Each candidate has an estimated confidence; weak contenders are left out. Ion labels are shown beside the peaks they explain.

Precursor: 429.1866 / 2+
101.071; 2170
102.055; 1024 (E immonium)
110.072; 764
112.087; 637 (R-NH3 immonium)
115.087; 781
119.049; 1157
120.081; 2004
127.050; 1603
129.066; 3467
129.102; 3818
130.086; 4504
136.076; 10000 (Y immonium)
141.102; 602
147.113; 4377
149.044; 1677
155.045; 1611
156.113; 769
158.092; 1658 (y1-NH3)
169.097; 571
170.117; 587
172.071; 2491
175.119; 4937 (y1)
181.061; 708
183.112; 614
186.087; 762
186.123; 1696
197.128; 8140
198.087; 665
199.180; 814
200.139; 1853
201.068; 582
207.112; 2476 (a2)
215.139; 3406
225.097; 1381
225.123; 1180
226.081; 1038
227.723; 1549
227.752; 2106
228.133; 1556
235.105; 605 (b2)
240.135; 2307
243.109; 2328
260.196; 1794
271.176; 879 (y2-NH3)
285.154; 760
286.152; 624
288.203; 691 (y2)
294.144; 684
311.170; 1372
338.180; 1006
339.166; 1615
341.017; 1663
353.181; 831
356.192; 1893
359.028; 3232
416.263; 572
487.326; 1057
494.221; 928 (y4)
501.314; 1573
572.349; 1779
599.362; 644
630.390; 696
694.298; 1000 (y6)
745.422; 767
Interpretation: YAEC[Methylthio]GLR - confident, 98%
Mods: methylthio (MMTS) blocking on C4
Molecular formula: C35H56N10O11S2
Precursor mass error: +1.8 ppm
Intensity explained: 22%
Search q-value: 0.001
Protein match: Phospholipid hydroperoxide glutathione peroxidase GPX4 (GPX4, P36969)

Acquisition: Sample from Homo sapiens. Sample conditions: strain: HEK293T; material: whole-cell lysate; extract: none (whole-cell digest); pool: Control-PEROXO and HA-PEROXO cells combined, high pH fractionated. The proteins underwent trypsin digestion. The instrument in this experiment was Q Exactive HF-X.